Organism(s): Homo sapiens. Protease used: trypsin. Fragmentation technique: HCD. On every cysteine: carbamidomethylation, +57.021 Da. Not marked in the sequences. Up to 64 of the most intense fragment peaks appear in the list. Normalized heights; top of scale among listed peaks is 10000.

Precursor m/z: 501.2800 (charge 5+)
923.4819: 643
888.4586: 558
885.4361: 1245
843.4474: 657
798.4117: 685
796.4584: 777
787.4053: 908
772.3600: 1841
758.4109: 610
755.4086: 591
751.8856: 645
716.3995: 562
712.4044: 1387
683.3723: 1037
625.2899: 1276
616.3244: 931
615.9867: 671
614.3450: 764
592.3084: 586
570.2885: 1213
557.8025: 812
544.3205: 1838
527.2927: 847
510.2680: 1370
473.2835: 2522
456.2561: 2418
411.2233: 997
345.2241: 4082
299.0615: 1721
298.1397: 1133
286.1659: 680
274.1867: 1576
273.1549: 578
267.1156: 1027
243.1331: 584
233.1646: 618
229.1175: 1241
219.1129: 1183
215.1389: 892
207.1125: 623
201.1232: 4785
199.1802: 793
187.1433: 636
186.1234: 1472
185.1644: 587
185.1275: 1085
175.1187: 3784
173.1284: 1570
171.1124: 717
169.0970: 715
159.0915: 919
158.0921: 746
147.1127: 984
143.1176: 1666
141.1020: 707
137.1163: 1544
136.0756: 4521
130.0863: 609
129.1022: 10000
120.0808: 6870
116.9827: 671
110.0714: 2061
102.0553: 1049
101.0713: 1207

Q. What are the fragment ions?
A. 175.1187 is y1, 274.1867 is y2, 345.2241 is y3, 473.2835 is y4, 544.3205 is y5, 557.8025 is y10++, 614.3450 is y11++, 273.1549 is b3, 570.2885 is b6, 683.3723 is b7, 796.4584 is b8, 592.3084 is b16+++, 923.4819 is b17++, 615.9867 is b17+++, 158.0921 is y1-NH3, 456.2561 is y4-NH3, 527.2927 is y5-NH3, 298.1397 is PAE internal, 411.2233 is PAEL internal, 101.0713 is imm. Q, 102.0553 is imm. E, 120.0808 is imm. F, 616.3244 is b17+++ M+1

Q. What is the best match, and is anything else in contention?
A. SGKPAELLKM(ox)FGIDRDAIAQAVR
Confidence in the match: 99%
Also possible: n/a